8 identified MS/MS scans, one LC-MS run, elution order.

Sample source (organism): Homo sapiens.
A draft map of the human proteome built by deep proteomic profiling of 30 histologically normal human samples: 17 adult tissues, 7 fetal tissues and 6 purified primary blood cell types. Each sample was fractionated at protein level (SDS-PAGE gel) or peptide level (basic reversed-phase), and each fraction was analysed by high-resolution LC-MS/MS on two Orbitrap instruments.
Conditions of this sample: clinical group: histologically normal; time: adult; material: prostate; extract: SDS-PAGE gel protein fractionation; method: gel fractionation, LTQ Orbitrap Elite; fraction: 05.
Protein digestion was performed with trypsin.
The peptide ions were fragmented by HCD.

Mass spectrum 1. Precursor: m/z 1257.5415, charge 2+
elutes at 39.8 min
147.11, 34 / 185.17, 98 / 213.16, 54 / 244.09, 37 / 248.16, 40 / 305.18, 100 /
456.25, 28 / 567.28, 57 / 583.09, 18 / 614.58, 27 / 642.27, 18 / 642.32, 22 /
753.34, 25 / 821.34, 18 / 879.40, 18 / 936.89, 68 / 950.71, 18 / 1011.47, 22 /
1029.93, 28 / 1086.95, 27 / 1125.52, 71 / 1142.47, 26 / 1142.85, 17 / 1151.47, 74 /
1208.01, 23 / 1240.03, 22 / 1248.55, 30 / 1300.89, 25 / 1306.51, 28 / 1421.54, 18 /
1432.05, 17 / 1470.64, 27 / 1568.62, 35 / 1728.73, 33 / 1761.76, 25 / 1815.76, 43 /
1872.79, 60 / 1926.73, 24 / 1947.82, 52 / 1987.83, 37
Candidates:
1) VIENADGSEEETDTRDADFN[Deamidated]GTK, probability 99%
Intensity explained: 77% | Source protein: Myosin-11 (MYH11, P35749)
Marked peaks: {"y1": 147.11, "a2": 185.17, "b2": 213.16, "int. EN": 244.09, "y2": 248.16, "y3": 305.18, "b4": 456.25, "y5": 567.28, "b6": 642.32, "y7": 753.34, "y17 2+": 936.89, "y19 2+": 1029.93, "y20 2+": 1086.95, "y10": 1125.52, "y21-H2O 2+": 1142.47, "y21 2+": 1151.47, "y22 2+": 1208.01, "prec-H2O 2+": 1248.55, "y13": 1470.64, "y15": 1728.73, "b16": 1761.76, "y16": 1815.76, "y17": 1872.79, "b18": 1947.82, "y18": 1987.83}

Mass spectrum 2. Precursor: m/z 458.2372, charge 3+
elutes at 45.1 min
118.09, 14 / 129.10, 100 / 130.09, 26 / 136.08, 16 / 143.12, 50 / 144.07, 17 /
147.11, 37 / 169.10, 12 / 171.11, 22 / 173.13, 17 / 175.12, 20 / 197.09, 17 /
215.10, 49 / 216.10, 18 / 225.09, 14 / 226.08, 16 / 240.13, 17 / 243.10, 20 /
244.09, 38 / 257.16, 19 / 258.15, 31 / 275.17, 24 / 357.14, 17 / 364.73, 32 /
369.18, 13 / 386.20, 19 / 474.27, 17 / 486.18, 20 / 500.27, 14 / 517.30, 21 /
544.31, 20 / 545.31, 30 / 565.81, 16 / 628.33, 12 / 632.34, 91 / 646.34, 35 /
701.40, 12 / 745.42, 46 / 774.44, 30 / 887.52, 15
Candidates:
1) [Acetyl]-AENELKELEQK, probability 99%
Intensity explained: 49% | Source protein: Myosin-11 (MYH11, P35749)
Marked peaks: {"y1-H2O": 129.10, "y1-NH3": 130.09, "y1": 147.11, "a2": 215.10, "b2-H2O": 225.09, "b2": 243.10, "y2-H2O": 257.16, "y2-NH3": 258.15, "y2": 275.17, "b3": 357.14, "y3-H2O": 386.20, "b4": 486.18, "y4-NH3": 500.27, "y4": 517.30, "y9 2+": 565.81, "y5-H2O": 628.33, "y5": 646.34, "y6": 774.44, "y7": 887.52}

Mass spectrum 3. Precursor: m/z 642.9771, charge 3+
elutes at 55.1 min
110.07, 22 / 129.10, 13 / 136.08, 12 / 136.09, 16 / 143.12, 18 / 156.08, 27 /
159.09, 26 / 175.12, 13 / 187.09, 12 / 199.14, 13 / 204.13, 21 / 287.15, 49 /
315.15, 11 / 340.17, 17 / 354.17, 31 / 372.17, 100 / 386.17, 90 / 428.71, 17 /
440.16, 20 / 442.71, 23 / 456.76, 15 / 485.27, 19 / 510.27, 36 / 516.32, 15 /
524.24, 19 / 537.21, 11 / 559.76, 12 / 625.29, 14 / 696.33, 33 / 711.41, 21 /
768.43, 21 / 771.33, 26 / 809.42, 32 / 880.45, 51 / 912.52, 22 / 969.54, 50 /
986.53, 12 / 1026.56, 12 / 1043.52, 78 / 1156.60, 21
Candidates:
1) [Acetyl]-HEMPPHIYAIADTAYR, probability 99%
Intensity explained: 48% | Source protein: Myosin-11 (MYH11, P35749)
Marked peaks: {"imm. H": 110.07, "imm. Y": 136.08, "y1": 175.12, "b6 2+": 386.17, "b3": 440.16, "b7 2+": 442.71, "y4": 510.27, "b8 2+": 524.24, "b4": 537.21, "b9 2+": 559.76, "y5": 625.29, "y6": 696.33, "b6": 771.33, "y7": 809.42, "y8": 880.45, "y9": 1043.52, "y10": 1156.60}

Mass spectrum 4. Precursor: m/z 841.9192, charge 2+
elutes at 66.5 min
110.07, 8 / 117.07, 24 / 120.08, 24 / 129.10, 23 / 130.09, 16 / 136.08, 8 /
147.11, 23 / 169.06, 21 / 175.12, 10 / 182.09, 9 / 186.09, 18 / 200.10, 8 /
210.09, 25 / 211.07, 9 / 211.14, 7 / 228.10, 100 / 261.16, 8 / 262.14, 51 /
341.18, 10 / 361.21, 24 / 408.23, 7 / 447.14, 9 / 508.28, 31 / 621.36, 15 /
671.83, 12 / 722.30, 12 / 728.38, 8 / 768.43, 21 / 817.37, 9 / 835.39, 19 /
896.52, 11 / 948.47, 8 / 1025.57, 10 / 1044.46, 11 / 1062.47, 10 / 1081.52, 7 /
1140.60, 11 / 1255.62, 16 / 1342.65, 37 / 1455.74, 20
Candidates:
1) [Acetyl]-GQLSDDEKFLFVDK, probability 99%
Intensity explained: 78% | Source protein: Myosin-11 (MYH11, P35749)
Marked peaks: {"imm. F": 120.08, "y1-H2O": 129.10, "y1-NH3": 130.09, "y1": 147.11, "a2": 200.10, "b2-H2O": 210.09, "b2-NH3": 211.07, "b2": 228.10, "int. FL": 261.16, "y2": 262.14, "b3": 341.18, "y3": 361.21, "int. FLF": 408.23, "int. SDDE": 447.14, "y4": 508.28, "y5": 621.36, "y11 2+": 671.83, "y12 2+": 728.38, "y6": 768.43, "y7": 896.52, "y8": 1025.57, "b9-H2O": 1044.46, "b9": 1062.47, "y9": 1140.60, "y10": 1255.62, "y11": 1342.65, "y12": 1455.74}

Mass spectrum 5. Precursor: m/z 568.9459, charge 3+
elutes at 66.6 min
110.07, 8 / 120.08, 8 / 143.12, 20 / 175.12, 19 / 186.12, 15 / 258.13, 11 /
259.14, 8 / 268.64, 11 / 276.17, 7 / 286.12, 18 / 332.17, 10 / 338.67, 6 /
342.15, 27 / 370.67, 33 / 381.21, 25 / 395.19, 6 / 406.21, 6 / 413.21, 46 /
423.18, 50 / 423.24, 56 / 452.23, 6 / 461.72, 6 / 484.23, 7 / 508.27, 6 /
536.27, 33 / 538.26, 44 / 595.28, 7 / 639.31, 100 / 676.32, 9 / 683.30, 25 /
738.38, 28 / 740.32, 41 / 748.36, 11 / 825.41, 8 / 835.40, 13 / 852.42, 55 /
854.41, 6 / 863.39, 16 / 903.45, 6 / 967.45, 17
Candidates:
1) [Acetyl]-VC[Carbamidomethyl]HLMGINVTDFTR, probability 99%
Intensity explained: 60% | Source protein: Myosin-11 (MYH11, P35749)
Marked peaks: {"imm. H": 110.07, "imm. F": 120.08, "y1": 175.12, "y2-NH3": 259.14, "y2": 276.17, "b5 2+": 342.15, "b6 2+": 370.67, "y3-NH3": 406.21, "y3": 423.24, "b8 2+": 484.23, "y4": 538.26, "y5": 639.31, "b5": 683.30, "y6": 738.38, "b6": 740.32, "b7-H2O": 835.40, "y7": 852.42, "b8": 967.45}

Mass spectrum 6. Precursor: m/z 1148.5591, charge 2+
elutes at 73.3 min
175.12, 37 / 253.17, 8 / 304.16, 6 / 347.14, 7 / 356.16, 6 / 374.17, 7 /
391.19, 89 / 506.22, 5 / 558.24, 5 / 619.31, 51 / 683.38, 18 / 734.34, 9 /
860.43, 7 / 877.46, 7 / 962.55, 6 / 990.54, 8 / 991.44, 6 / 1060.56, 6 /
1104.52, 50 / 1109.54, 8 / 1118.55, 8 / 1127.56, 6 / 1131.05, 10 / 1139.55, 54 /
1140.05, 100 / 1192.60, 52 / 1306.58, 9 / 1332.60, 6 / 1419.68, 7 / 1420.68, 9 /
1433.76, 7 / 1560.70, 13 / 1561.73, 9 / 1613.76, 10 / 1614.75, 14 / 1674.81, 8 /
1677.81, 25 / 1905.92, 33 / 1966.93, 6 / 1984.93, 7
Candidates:
1) [Acetyl]-IRELEGHISDLQEDLDSER, probability 99%
Intensity explained: 85% | Source protein: Myosin-11 (MYH11, P35749)
Marked peaks: {"y1": 175.12, "y2": 304.16, "y3-NH3": 374.17, "y3": 391.19, "y4": 506.22, "y5": 619.31, "b5": 683.38, "y6": 734.34, "b7-NH3": 860.43, "b7": 877.46, "a8": 962.55, "b8": 990.54, "y8": 991.44, "b9-NH3": 1060.56, "y9": 1104.52, "prec-H2O 2+": 1139.55, "prec-NH3 2+": 1140.05, "b10": 1192.60, "y11": 1306.58, "y12": 1419.68, "y12 M+1": 1420.68, "b12": 1433.76, "y14": 1613.76, "b14": 1677.81, "b16": 1905.92, "y17-H2O": 1966.93, "y17": 1984.93}

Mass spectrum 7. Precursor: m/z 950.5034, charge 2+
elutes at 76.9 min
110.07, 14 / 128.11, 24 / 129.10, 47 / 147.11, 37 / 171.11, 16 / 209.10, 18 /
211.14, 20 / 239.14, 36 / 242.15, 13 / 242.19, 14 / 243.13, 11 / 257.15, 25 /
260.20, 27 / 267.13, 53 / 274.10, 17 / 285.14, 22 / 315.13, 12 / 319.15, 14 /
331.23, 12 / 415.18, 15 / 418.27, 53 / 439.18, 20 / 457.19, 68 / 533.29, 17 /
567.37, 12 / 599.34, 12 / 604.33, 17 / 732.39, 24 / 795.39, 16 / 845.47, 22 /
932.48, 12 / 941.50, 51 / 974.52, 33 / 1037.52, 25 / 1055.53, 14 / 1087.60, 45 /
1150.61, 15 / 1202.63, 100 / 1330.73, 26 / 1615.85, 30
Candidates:
1) [Acetyl]-LEGDLKDLELQADSAIK, probability 99%
Intensity explained: 86% | Source protein: Myosin-11 (MYH11, P35749)
Marked peaks: {"a1": 128.11, "y1-H2O": 129.10, "y1": 147.11, "int. LQ": 242.15, "y2-H2O": 242.19, "int. LE": 243.13, "a2": 257.15, "y2": 260.20, "b2-H2O": 267.13, "int. ADS": 274.10, "b2": 285.14, "int. QAD": 315.13, "y3": 331.23, "int. EGDL": 415.18, "y4": 418.27, "b4-H2O": 439.18, "b4": 457.19, "y5": 533.29, "y6": 604.33, "y7": 732.39, "b7-H2O": 795.39, "y8": 845.47, "prec-H2O 2+": 941.50, "y9": 974.52, "b9-H2O": 1037.52, "b9": 1055.53, "y10": 1087.60, "b10-H2O": 1150.61, "y11": 1202.63, "y12": 1330.73, "y15": 1615.85}

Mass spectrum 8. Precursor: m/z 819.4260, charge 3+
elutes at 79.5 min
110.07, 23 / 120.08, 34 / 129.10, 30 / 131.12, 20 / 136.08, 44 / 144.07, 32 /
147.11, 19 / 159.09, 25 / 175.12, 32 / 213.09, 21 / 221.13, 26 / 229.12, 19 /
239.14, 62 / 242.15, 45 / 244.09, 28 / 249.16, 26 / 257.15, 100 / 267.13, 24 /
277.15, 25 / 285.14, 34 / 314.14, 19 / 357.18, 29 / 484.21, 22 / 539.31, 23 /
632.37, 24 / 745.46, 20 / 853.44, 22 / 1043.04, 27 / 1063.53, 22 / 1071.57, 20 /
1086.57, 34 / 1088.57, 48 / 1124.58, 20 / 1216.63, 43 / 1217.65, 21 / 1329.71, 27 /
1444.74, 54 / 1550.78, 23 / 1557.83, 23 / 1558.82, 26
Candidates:
1) [Acetyl]-EISPDTTLLDLQNNDISELRK, probability 99%
Intensity explained: 55% | Source protein: Biglycan (BGN, P21810)
Marked peaks: {"y1-H2O": 129.10, "a1": 144.07, "y1": 147.11, "int. PD": 213.09, "int. LD": 229.12, "int. LQ": 242.15, "a2": 257.15, "b2-H2O": 267.13, "b2": 285.14, "int. PDT": 314.14, "int. DLQ": 357.18, "y5": 632.37, "y6": 745.46, "y18 2+": 1043.04, "y19 2+": 1086.57, "y9": 1088.57, "y10": 1216.63, "y11": 1329.71, "y12": 1444.74, "y13": 1557.83}